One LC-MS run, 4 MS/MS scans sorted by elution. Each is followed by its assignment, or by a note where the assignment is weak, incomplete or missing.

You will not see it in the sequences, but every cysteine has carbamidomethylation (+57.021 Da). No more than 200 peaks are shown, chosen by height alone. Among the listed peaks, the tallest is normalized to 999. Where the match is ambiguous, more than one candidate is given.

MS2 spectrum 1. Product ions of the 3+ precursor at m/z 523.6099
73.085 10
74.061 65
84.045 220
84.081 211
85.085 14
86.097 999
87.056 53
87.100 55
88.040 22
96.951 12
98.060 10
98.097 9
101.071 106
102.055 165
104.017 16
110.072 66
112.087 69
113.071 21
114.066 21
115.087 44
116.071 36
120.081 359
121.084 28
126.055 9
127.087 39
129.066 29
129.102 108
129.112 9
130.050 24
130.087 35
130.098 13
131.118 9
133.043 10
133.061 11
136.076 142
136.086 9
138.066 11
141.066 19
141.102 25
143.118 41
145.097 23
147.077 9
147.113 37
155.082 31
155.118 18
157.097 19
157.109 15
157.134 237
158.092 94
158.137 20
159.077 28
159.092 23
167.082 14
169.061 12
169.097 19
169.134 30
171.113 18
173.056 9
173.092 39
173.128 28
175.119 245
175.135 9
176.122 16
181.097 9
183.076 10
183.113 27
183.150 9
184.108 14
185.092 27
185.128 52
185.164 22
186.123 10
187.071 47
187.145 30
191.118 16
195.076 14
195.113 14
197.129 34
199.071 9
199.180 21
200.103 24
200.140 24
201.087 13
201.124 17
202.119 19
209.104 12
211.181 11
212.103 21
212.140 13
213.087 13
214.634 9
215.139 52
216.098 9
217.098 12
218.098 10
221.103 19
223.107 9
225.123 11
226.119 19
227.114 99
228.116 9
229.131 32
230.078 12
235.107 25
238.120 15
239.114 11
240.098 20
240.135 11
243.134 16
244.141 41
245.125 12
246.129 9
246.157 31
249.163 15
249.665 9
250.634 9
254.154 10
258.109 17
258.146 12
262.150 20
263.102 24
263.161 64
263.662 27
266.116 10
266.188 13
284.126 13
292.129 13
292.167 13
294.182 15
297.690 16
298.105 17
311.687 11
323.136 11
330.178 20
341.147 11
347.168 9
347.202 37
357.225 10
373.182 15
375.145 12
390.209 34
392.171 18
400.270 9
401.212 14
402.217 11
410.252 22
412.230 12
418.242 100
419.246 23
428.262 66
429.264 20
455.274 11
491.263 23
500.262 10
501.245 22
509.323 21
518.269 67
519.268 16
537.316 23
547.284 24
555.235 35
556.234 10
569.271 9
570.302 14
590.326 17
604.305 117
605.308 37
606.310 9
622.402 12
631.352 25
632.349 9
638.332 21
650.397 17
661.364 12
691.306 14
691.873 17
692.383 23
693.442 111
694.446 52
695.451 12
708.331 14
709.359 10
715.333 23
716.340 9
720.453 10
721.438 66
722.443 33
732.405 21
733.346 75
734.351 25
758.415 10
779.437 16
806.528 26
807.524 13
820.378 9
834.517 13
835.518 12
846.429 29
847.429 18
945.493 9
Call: KYQAFAQTLQQSR
Confidence: 80%
Not ruled out: none of these (prob. 20%)
Peak identities:
* 175.119 = y1
* 262.150 = y2
* 390.209 = y3
* 518.269 = y4
* 631.352 = y5
* 732.405 = y6
* 292.167 = b2
* 491.263 = b4
* 638.332 = b5
* 709.359 = b6
* 157.109 = y1-H2O
* 158.092 = y1-NH3
* 244.141 = y2-H2O
* 245.125 = y2-NH3
* 373.182 = y3-NH3
* 500.262 = y4-H2O
* 501.245 = y4-NH3
* 250.634 = y4-H2O²⁺
* 74.061 = imm T
* 84.045 = imm Q-NH3
* 84.081 = imm K-NH3
* 86.097 = imm L/I
* 101.071 = imm Q
* 112.087 = imm R-NH3
* 120.081 = imm F
* 129.112 = imm R
* 136.076 = imm Y
* 85.085 = imm K-NH3 iso1
* 87.100 = imm L/I iso1
* 121.084 = imm F iso1
* 176.122 = y1 iso1
* 519.268 = y4 iso1

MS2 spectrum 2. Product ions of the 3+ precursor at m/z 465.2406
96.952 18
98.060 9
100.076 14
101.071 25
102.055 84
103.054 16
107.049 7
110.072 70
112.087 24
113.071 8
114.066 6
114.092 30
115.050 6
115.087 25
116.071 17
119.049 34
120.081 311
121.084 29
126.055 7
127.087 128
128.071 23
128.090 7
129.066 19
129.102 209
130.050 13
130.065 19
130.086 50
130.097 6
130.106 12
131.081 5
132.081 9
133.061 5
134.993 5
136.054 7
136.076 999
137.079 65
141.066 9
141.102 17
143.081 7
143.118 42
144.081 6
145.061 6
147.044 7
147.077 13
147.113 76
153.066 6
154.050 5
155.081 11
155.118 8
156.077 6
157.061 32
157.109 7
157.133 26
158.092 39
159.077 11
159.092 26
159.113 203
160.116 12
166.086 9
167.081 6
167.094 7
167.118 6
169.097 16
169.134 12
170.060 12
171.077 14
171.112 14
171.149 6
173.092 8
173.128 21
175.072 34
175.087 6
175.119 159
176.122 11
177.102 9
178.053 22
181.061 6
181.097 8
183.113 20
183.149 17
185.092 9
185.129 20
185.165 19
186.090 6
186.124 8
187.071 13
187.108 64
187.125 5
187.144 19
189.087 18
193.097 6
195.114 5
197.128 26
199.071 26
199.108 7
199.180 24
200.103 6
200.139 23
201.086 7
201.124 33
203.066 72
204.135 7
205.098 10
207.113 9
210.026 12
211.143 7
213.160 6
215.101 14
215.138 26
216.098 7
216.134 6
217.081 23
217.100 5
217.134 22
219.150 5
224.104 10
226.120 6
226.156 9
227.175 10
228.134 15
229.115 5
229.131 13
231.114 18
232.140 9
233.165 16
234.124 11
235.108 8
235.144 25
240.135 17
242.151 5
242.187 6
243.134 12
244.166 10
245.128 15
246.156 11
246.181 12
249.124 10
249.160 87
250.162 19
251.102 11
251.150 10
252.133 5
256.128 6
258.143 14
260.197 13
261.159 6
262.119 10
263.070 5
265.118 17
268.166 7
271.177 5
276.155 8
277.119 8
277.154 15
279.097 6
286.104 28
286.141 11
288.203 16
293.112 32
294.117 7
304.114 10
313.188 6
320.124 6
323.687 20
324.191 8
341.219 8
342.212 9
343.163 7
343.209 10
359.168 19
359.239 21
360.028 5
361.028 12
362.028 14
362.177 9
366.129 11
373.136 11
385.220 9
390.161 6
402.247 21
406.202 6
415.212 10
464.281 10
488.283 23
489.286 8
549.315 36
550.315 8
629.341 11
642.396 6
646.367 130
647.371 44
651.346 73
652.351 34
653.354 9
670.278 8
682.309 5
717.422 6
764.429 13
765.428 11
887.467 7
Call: unknown

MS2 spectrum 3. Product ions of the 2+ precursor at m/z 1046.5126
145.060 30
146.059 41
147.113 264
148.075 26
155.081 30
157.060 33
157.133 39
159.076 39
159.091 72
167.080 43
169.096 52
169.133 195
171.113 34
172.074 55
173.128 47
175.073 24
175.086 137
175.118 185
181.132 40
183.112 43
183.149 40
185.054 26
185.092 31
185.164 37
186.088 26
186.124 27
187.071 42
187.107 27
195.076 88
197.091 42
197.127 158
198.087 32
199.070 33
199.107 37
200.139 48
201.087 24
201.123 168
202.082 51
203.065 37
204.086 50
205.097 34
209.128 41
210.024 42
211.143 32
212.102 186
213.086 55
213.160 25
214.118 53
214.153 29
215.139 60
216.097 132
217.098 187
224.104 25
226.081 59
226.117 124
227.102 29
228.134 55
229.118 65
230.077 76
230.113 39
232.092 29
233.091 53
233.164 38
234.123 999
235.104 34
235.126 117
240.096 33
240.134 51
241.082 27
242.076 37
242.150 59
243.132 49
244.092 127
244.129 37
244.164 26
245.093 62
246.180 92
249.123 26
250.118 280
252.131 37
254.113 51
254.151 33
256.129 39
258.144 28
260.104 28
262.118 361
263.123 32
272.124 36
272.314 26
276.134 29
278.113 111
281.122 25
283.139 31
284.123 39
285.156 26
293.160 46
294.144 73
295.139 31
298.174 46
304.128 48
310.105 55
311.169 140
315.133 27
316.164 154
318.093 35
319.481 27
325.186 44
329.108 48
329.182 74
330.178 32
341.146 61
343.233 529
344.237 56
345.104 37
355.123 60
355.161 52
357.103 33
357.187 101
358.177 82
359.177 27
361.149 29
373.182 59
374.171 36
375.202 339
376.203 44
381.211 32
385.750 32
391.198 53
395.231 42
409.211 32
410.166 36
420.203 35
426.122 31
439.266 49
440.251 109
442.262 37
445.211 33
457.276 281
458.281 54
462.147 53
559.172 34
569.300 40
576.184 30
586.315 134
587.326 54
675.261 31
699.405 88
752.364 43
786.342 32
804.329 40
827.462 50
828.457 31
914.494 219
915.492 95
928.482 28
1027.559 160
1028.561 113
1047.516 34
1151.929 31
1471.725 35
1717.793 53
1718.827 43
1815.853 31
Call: no peptide assigned

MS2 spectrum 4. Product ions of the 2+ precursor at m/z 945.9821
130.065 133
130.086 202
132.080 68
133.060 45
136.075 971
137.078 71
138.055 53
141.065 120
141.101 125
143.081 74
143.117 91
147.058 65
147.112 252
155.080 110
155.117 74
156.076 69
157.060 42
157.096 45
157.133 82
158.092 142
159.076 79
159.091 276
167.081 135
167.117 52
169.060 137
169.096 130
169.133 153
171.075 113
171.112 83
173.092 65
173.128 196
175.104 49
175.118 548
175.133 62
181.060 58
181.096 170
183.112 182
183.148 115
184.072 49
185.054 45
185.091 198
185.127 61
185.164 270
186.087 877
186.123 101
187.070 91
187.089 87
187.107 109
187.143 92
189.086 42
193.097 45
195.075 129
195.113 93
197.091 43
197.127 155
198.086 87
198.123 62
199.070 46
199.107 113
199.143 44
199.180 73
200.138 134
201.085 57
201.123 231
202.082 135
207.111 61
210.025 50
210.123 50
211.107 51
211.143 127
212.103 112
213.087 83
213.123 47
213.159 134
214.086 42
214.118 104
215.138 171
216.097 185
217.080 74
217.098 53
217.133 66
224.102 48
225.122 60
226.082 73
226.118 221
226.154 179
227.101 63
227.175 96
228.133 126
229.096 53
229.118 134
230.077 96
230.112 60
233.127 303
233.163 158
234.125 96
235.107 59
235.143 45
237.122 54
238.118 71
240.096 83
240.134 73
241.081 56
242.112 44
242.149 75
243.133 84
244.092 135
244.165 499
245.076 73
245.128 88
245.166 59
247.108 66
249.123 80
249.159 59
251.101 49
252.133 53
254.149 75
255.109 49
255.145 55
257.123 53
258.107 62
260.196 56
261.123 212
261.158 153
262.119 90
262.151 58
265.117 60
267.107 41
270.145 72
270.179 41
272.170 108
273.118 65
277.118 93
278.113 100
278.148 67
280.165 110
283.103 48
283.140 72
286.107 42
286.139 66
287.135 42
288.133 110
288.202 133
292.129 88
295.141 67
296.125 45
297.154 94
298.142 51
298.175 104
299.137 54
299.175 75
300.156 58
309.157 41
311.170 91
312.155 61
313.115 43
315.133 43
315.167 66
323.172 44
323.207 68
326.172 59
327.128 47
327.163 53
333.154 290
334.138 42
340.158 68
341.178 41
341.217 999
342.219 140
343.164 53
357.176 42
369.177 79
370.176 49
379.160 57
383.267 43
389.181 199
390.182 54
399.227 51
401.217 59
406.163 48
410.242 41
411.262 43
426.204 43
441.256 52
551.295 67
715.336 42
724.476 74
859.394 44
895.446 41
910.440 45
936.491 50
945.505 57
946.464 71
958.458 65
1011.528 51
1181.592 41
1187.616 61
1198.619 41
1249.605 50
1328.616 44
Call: no confident match

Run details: Proteolysis was carried out with trypsin. Fragmentation mode: HCD.